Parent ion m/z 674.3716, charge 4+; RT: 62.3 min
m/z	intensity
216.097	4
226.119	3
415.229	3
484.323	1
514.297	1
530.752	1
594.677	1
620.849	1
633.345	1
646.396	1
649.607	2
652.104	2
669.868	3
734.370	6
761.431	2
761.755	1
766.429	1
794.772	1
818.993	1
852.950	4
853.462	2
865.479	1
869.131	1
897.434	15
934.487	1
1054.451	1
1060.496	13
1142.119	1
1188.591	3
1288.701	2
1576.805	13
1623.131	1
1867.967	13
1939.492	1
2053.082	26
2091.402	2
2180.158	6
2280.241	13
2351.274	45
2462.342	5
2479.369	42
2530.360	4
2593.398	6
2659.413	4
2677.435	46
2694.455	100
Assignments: 734.37 -> y6, 897.43 -> y7 +Y, 1060.50 -> y8 +Y, 530.75 -> y8^2, 1188.59 -> y9 +K, 1576.81 -> y12 +FLQ, 852.95 -> y13^2 +K, 1867.97 -> y14 +Y, 934.49 -> y14^2, 2053.08 -> y16 +GK, 2280.24 -> y18 +VK, 2351.27 -> y19 +A, 2479.37 -> y20 +K, 2593.40 -> y21 +N, 216.10 -> b2 +TN, 415.23 -> b4 +KA, 514.30 -> b5 +V, 794.77 -> b20^3, 2462.34 -> y20-NH3, 1288.70 -> y21-NH3^2, 669.87 -> precursor-H2O^4, 2694.46 -> precursor
Peptide: TNKAVKGKYKFLQKYYHRGAFF (prob. 0.99)
Formula: C130H192N34O29
Theoretical neutral mass: 2693.4594 Da
Explained intensity: 79%
Bond coverage: 14 of 21
Protein's organism: Homo sapiens
Neutral mass: 2693.457 Da
Order not shown by the fragments: G7-K8, F11-Q13, H17-A20

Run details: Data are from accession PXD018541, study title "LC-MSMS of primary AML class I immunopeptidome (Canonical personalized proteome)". Source organism: Homo sapiens. Recorded for this sample: material: leukemic blasts; clinical group: acute myeloid leukemia; extract: MHC class I peptides. The peptides under study were measured in the absence of a protease digestion step. Spectra from Q Exactive HF.